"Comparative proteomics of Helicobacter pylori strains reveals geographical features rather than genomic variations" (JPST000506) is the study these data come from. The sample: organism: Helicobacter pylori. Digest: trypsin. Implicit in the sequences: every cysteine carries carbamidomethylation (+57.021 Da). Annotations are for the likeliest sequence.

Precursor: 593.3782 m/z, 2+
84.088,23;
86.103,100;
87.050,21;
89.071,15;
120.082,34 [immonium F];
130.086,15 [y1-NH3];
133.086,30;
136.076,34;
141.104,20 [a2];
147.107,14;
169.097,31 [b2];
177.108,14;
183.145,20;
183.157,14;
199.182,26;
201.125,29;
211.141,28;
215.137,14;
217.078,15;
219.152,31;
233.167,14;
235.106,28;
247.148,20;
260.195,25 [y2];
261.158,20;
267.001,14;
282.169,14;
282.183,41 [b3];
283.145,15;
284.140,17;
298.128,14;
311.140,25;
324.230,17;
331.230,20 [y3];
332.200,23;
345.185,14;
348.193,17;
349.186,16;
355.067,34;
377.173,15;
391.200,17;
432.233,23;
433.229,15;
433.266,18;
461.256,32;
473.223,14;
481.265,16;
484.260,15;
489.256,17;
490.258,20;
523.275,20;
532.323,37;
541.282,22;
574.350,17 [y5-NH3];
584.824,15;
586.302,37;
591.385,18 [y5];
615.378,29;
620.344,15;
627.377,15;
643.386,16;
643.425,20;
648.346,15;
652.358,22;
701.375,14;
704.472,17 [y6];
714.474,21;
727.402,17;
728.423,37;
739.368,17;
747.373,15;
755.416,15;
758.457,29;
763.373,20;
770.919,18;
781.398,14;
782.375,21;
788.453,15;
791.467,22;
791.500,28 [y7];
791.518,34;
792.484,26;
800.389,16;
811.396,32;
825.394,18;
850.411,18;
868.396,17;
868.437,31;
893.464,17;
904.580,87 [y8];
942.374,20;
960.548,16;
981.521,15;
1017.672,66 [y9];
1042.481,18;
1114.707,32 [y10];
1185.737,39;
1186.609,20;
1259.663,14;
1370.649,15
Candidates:
1. APLISLFIALK - 0.99
Elemental formula: C59H100N12O13
Bond coverage: 8 of 10
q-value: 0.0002
Measured neutral mass: 1184.742 Da
Order not shown by the fragments: F7-I8, L10-K11